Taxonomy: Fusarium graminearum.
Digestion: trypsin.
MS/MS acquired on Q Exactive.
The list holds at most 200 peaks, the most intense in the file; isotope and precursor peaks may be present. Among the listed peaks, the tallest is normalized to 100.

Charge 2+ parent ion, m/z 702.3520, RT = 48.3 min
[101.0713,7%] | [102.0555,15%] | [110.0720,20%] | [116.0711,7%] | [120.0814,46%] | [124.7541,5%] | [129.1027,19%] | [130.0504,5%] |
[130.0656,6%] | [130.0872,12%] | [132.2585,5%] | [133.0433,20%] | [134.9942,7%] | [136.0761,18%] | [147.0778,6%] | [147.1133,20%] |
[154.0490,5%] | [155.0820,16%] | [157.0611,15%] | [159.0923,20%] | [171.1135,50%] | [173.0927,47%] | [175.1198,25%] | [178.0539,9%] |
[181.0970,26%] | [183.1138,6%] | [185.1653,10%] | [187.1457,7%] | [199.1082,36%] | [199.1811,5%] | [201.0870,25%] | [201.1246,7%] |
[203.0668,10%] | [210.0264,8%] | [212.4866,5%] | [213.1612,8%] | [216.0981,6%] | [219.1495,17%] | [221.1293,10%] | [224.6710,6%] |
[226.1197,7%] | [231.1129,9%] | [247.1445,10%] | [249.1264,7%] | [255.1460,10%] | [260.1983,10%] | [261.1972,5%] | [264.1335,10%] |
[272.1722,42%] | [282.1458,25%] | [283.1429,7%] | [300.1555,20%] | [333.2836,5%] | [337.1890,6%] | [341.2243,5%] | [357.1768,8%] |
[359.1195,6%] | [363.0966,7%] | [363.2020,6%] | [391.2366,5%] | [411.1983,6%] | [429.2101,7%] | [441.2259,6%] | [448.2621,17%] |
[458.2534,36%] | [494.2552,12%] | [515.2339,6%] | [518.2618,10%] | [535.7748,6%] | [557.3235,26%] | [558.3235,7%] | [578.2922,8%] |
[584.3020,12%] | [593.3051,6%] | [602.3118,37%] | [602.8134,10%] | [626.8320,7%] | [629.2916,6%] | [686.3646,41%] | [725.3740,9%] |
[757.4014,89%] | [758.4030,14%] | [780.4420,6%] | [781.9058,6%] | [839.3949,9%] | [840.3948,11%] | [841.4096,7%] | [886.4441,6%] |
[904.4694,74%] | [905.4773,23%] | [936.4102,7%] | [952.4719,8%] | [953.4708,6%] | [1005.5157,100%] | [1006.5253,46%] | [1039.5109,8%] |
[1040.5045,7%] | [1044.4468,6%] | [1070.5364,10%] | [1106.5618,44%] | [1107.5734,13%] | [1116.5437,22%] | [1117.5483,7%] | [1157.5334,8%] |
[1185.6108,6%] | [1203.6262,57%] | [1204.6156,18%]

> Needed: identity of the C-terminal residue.
R, arginine.

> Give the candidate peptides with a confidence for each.
* AEPTTFAEVWPR: firm, 99%

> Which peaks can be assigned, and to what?
1005.52 [y8], 757.40 [y6], 904.47 [y7], 1203.63 [y10], 171.11 [internal PT-CO], 173.09 [a2], 1006.53 [y8 isotope], 120.08 [imm(F)], 1106.56 [y9], 272.17 [y2], 686.36 [y5], 602.31 [y10^2], 458.25 [y3], 199.11 [internal PT], 181.10 [internal PT-H2O], 557.32 [y4], 201.09 [b2], 282.15 [internal PTT-H2O], 175.12 [y1], 905.48 [y7 isotope], 300.16 [internal PTT], 159.09 [imm(W)], 102.06 [imm(E)], 758.40 [y6 isotope], 1107.57 [y9 isotope], 494.26 [y8-H2O^2], 221.13 [internal TF-CO], 518.26 [internal PTTFA], 602.81 [y10^2 isotope], 255.15 [y2-NH3], 231.11 [internal TF-H2O], 558.32 [y4 isotope], 249.13 [internal TF], 1185.61 [y10-H2O], 441.23 [y3-NH3], 593.31 [y10-H2O^2], 629.29 [b6-H2O]

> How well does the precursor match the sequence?
The mass error is +0.9 ppm, as the calculated m/z is 702.3513.

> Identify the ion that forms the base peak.
The signal at m/z 1005.5157 corresponds to y8, namely the last 8 residues (TFAEVWPR), charge 1+.